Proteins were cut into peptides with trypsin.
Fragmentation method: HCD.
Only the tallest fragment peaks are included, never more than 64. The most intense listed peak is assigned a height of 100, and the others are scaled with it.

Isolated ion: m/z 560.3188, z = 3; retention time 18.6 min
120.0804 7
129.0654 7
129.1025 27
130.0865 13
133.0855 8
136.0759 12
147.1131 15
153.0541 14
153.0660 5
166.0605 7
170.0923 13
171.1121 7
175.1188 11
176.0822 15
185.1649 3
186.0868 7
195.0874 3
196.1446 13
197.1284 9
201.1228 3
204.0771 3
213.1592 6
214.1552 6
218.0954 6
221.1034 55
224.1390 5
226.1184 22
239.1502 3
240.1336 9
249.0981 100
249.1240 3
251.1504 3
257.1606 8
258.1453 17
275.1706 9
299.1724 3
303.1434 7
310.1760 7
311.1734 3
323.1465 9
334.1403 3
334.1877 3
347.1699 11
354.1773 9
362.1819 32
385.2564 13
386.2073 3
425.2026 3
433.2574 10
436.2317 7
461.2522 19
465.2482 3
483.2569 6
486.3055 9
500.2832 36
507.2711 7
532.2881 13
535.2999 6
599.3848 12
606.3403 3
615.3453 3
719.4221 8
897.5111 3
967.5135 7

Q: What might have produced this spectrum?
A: (pyro)-QHLVALHGQIVPQQK (high)

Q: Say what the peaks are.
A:
| m/z | ion |
|---|---|
| 147.1131 | y_1 |
| 275.1706 | y_2 |
| 500.2832 | y_4 |
| 897.5111 | y_8 |
| 249.0981 | b_2 |
| 362.1819 | b_3 |
| 461.2522 | b_4 |
| 532.2881 | b_5 |
| 967.5135 | b_9 |
| 129.1025 | y_1-H2O |
| 130.0865 | y_1-NH3 |
| 257.1606 | y_2-H2O |
| 258.1453 | y_2-NH3 |
| 386.2073 | y_3-NH3 |
| 483.2569 | y_4-NH3 |
| 221.1034 | a_2 |
| 334.1877 | a_3 |
| 433.2574 | a_4 |
| 171.1121 | int. VA |
| 185.1649 | int. LV-CO |
| 186.0868 | int. GQ |
| 195.0874 | int. HG |
| 197.1284 | int. VP |
| 213.1592 | int. LV |
| 226.1184 | int. PQ |
| 251.1504 | int. HL |
| 299.1724 | int. GQI |
| 323.1465 | int. HGQ |
| 354.1773 | int. PQQ |
| 436.2317 | int. LHGQ |